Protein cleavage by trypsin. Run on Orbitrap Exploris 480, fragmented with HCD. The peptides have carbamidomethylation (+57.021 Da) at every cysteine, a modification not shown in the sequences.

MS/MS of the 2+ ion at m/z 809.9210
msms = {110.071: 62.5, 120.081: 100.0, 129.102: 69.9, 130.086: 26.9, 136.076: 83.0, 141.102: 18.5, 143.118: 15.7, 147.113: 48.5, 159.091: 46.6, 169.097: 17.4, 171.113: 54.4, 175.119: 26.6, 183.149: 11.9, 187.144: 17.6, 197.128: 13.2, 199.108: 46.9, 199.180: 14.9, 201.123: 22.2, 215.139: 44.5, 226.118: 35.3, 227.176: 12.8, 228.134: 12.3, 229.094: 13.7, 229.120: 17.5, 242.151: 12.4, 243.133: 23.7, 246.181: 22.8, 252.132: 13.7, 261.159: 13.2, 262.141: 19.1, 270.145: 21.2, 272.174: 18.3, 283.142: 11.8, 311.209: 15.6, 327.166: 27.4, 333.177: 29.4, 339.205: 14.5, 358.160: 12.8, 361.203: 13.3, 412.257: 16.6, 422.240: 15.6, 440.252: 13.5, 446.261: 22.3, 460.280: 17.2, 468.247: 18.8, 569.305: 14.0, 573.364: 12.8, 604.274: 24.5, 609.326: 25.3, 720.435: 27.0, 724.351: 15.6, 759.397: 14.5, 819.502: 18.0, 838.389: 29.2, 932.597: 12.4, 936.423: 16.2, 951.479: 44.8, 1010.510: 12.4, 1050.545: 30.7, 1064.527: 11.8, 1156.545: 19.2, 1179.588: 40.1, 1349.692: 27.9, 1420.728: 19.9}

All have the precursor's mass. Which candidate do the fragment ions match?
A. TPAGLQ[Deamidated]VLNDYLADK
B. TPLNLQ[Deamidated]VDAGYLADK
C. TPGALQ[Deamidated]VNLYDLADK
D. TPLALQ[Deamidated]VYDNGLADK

A (TPAGLQ[Deamidated]VLNDYLADK). Totals of matched b and y ions: 18 for A, 10 for B, 13 for C and 7 for D.

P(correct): 99%
Ion assignments: 129.102: y(1)-H2O+ | 130.086: y(1)-NH3+ | 136.076: imm(Y) | 141.102: internal PA-CO | 147.113: y(1)+ | 169.097: internal PA | 171.113: a(2)+ | 199.108: b(2)+ | 201.123: internal Q[Deamidated]V-CO | 215.139: internal LQ[Deamidated]-CO | 226.118: internal PAG | 228.134: internal LN | 229.120: internal Q[Deamidated]V | 242.151: a(3)+ | 243.133: internal LQ[Deamidated] | 252.132: b(3)-H2O+ | 262.141: y(2)+ | 270.145: b(3)+ | 327.166: b(4)+ | 333.177: y(3)+ | 339.205: internal PAGL | 412.257: a(5)+ | 422.240: b(5)-H2O+ | 440.252: b(5)+ | 446.261: y(4)+ | 468.247: internal PAGLQ[Deamidated] | 609.326: y(5)+ | 724.351: y(6)+ | 759.397: y(14)++ | 838.389: y(7)+ | 951.479: y(8)+ | 1010.510: b(10)+ | 1050.545: y(9)+ | 1156.545: b(11)-NH3+ | 1179.588: y(10)+ | 1349.692: y(12)+ | 1420.728: y(13)+